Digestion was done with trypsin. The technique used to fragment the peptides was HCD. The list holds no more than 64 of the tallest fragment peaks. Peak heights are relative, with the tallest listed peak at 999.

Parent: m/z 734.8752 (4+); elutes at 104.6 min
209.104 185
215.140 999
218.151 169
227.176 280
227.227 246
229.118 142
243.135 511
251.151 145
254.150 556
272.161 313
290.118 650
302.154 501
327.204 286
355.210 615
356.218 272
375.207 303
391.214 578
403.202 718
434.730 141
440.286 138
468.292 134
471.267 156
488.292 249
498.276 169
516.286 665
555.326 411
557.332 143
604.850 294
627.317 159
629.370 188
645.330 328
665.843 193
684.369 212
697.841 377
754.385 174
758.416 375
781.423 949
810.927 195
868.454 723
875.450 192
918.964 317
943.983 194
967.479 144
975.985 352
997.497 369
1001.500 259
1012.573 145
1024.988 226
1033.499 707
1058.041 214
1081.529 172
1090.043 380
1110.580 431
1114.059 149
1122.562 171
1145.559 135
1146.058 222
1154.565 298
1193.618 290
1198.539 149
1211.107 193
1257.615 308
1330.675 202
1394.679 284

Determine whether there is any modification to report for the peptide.
Modified: yes (oxidation on M16).

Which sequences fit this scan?
ITGMLLEIDNSELLHM(ox)LESPESLHAK - very high, 99%

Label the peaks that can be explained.
y2 +AK at 218.151, y3 +H at 355.210, y4 +L at 468.292, y5 +S at 555.326, y6 +E at 684.369, y7 +P at 781.423, y7++ at 391.214, y8 +S at 868.454, y8++ at 434.730, y9 +E at 997.497, y10 +L at 1110.580, y11 +M(ox) at 1257.615, y12 +H at 1394.679, y12++ at 697.841, y13++ +L at 754.385, y14++ +L at 810.927, y15++ +E at 875.450, y16++ +S at 918.964, y17++ +N at 975.985, y18++ +D at 1033.499, y19++ +I at 1090.043, y20++ +E at 1154.565, y21++ +L at 1211.107, b2 +IT at 215.140, b3 +G at 272.161, b4 +M at 403.202, b5 +L at 516.286, b6 +L at 629.370, b7 +E at 758.416, y11-CH4SO at 1193.618, y12-CH4SO at 1330.675, y12-CH4SO++ at 665.843, y17-CH4SO++ at 943.983, y17-NH3++ at 967.479, y18-CH4SO++ at 1001.500, y18-NH3++ at 1024.988, y19-CH4SO++ at 1058.041, y19-NH3++ at 1081.529, y20-CH4SO++ at 1122.562, y20-H2O++ at 1145.559, y20-NH3++ at 1146.058, b3-H2O at 254.150, b5-H2O at 498.276, a4 at 375.207, a5 at 488.292, int HA at 209.104, int LL at 227.176, int ID at 229.118, int LE at 243.135, int LH at 251.151, int TGM at 290.118, int GML at 302.154, int LLE at 356.218

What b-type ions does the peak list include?
b2, b3, b4, b5, b6 and b7.